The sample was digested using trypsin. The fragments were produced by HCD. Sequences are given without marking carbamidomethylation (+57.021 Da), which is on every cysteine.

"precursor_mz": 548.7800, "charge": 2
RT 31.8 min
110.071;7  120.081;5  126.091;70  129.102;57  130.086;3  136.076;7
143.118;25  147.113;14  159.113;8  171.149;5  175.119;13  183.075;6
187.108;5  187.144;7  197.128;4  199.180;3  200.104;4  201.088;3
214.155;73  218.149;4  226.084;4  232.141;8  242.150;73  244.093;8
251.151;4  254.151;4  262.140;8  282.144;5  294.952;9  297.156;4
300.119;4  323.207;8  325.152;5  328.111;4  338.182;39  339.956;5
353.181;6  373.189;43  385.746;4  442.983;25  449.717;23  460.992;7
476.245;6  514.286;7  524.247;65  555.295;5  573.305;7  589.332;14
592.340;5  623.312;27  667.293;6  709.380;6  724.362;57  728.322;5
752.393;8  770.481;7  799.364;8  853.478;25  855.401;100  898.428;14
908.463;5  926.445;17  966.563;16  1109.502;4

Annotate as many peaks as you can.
[(136.076, "imm Y"), (143.118, "a1"), (175.119, "y1"), (214.155, "a2"), (242.150, "b2"), (338.182, "y2"), (373.189, "b3"), (524.247, "y4"), (555.295, "b5-H2O"), (573.305, "b5"), (623.312, "y5"), (724.362, "y6"), (855.401, "y7"), (926.445, "y8")]

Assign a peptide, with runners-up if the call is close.
[+42.0106]-KAMTVGEYR
Confidence in the match: 85%
Could also be: another sequence or form (confidence 15%)

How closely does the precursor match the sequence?
Against the calculated m/z of 548.7764, the error is +6.5 ppm.

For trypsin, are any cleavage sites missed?
Total missed: 1 (after K1).

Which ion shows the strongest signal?
The peak at m/z 855.401 is assigned to y7, which represents the last 7 residues (MTVGEYR), charge 1+.